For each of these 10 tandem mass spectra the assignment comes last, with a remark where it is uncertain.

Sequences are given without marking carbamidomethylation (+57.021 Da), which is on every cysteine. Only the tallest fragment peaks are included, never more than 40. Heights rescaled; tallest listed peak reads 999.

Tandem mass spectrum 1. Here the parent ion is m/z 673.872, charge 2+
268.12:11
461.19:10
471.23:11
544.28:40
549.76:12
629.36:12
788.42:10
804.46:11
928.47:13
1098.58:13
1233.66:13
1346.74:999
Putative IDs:
#1 ILCLFRPQSGR [60%]
#2 something else [40%]
Interpreted peaks:
544.28	y5
1098.58	b9-NH3
1233.66	y10
1346.74	precursor

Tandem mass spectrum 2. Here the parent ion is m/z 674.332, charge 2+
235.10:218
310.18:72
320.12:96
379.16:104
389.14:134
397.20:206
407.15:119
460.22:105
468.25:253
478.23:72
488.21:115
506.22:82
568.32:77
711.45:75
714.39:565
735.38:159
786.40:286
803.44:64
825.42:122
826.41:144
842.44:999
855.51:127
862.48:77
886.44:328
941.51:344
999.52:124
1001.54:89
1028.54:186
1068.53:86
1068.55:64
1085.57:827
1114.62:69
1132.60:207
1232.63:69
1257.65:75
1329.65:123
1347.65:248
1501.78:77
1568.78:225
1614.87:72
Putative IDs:
#1 DFGSFDKFKEK [90%]
Explained intensity: 33%
Taxon: Homo sapiens
Interpreted peaks:
235.10	a2
320.12	b3
379.16	a4
389.14	b4-H2O
407.15	b4
478.23	int(SFDK)
941.51	y7
1028.54	y8
1068.53	y9-NH3
1085.57	y9
1232.63	y10
1347.65	precursor

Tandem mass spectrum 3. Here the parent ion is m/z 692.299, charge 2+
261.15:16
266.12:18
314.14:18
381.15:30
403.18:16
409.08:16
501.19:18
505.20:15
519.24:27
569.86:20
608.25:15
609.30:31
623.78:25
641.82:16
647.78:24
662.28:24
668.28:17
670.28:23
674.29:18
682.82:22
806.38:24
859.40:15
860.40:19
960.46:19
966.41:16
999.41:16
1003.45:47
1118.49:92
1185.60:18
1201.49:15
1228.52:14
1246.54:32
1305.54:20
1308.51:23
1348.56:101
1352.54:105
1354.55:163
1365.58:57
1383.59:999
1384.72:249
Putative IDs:
#1 HQDGSYSTFGER [90%]
Explained intensity: 53%
Taxon: Homo sapiens
Interpreted peaks:
266.12	b2
381.15	b3
609.30	y5
623.78	y11^2
859.40	y7
1003.45	y9
1118.49	y10
1228.52	y11-H2O
1246.54	y11
1383.59	precursor

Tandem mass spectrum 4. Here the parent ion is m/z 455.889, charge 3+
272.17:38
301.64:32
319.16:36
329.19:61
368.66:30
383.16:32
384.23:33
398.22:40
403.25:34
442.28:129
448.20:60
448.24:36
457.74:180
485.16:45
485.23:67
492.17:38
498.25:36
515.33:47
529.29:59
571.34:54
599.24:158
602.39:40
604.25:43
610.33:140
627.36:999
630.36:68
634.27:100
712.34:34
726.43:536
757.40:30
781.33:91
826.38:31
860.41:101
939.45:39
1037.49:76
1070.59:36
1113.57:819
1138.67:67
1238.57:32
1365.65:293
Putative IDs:
#1 HDPRDDDLNLR [90%]
Explained intensity: 32%
Taxon: Homo sapiens
Interpreted peaks:
368.66	b6^2
515.33	y4
599.24	int(PRDDD)
604.25	b5-NH3
630.36	y5
860.41	y7
1113.57	y9
1365.65	precursor

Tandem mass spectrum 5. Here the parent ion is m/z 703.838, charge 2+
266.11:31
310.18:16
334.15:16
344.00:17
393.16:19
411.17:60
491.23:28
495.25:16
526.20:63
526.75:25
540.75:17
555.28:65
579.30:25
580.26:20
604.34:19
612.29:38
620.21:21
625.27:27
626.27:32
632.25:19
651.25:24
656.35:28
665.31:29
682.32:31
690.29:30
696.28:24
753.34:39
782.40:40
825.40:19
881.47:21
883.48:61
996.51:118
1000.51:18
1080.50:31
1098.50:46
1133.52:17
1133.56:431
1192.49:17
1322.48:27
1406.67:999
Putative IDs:
#1 SWHDVQVSSAYK [99%]
Explained intensity: 73%
Interpreted peaks:
310.18	y2
393.16	b3-H2O
411.17	b3
526.20	b4
540.75	b10-NH3^2
555.28	y5
625.27	b5
753.34	b6
782.40	y7
881.47	y8
996.51	y9
1133.56	y10
1406.67	precursor

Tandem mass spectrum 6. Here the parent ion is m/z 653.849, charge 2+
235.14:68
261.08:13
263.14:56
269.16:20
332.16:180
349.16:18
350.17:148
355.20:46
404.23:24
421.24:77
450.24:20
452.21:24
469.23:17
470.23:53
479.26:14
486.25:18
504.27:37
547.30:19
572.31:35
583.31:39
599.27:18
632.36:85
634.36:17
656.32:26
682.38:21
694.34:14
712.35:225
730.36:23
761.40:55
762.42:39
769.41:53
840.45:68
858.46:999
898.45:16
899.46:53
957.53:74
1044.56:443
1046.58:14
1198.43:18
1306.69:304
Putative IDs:
#1 YVSVPEKDLEK [99%]
Explained intensity: 84%
Taxon: Homo sapiens
Interpreted peaks:
235.14	a2
263.14	b2
332.16	b3-H2O
350.17	b3
355.20	int(PEK)
470.23	int(PEKD)
479.26	y8^2
486.25	y4-H2O
504.27	y4
572.31	y10^2
583.31	int(PEKDL)
632.36	y5
712.35	int(PEKDLE)
761.40	y6
840.45	y7-H2O
858.46	y7
957.53	y8
1044.56	y9
1306.69	precursor

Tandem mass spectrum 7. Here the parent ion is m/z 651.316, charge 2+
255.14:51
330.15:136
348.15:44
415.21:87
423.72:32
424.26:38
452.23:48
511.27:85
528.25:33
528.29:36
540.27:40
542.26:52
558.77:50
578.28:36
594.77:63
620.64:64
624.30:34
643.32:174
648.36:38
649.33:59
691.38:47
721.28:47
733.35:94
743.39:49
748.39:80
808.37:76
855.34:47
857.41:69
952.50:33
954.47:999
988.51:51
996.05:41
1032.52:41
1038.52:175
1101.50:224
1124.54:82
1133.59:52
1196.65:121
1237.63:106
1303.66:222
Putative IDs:
#1 ISM(+15.99)PDVDLHMK [99%]
Explained intensity: 54%
Taxon: Homo sapiens
Interpreted peaks:
330.15	b3-H2O
348.15	b3
415.21	y3
511.27	y4-NH3
528.29	y4
540.27	int(PDVDL)
542.26	y9-H2O^2
594.77	y10^2
643.32	y5
857.41	y7
954.47	y8
1101.50	y9
1124.54	y10-CH4SO

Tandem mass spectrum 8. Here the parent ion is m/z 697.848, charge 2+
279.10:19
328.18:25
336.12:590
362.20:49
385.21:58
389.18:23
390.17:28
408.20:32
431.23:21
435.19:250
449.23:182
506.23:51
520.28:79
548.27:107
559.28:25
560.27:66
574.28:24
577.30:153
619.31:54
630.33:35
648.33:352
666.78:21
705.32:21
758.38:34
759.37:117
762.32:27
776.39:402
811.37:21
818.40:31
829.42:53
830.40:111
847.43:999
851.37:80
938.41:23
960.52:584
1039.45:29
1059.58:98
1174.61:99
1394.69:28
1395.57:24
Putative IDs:
#1 GYDVIAQAQSGTGK [99%]
Explained intensity: 91%
Interpreted peaks:
279.10	int(YD)
328.18	int(DVI)
336.12	b3
362.20	y4
431.23	y5-H2O
435.19	b4
449.23	y5
520.28	a5
548.27	b5
559.28	y6-H2O
560.27	y6-NH3
577.30	y6
619.31	b6
630.33	y7-H2O
648.33	y7
758.38	y8-H2O
759.37	y8-NH3
776.39	y8
818.40	b8
829.42	y9-H2O
830.40	y9-NH3
847.43	y9
960.52	y10
1059.58	y11
1174.61	y12
1394.69	precursor

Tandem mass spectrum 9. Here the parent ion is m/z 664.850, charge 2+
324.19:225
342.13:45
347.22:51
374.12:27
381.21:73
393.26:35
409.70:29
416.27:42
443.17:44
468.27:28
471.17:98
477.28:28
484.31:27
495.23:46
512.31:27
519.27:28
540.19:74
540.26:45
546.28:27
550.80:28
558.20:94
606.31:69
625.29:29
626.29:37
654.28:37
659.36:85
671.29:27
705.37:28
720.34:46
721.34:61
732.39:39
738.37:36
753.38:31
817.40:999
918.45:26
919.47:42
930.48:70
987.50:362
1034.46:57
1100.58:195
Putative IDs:
#1 EVLGLPDEESIK [99%]
Explained intensity: 70%
Taxon: Homo sapiens
Interpreted peaks:
324.19	b3-H2O
342.13	int(PDE)
347.22	y3
374.12	int(DEE)
381.21	b4-H2O
471.17	int(PDEE)
512.31	b5
550.80	y10^2
558.20	int(PDEES)
671.29	int(PDEESI)
720.34	y6
817.40	y7
930.48	y8
987.50	y9
1100.58	y10

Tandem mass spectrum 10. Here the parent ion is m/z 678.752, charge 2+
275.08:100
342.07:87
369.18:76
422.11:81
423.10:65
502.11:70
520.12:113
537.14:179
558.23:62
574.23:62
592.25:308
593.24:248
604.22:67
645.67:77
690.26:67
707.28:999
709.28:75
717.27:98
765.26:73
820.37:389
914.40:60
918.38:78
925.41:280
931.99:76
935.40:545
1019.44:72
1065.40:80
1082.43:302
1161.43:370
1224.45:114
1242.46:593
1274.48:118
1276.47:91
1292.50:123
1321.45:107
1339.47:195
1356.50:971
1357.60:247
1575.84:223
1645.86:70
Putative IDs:
#1 NCM(+15.99)DIDECQR [99%]
Explained intensity: 60%
Taxon: Homo sapiens
Interpreted peaks:
275.08	b2
423.10	int(CM(+15.99)D)
520.12	b4-NH3
537.14	b4
592.25	y4
707.28	y5
765.26	b6
820.37	y6
935.40	y7
1065.40	y8-NH3
1082.43	y8
1224.45	y9-H2O
1242.46	y9
1356.50	precursor

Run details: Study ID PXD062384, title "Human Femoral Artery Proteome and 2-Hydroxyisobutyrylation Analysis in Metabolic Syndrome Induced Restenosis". Organism(s): Homo sapiens. Protease used: trypsin. MS instrument: timsTOF Pro. Processing: isotope clusters collapsed and converted to charge 1; other peaks left as measured.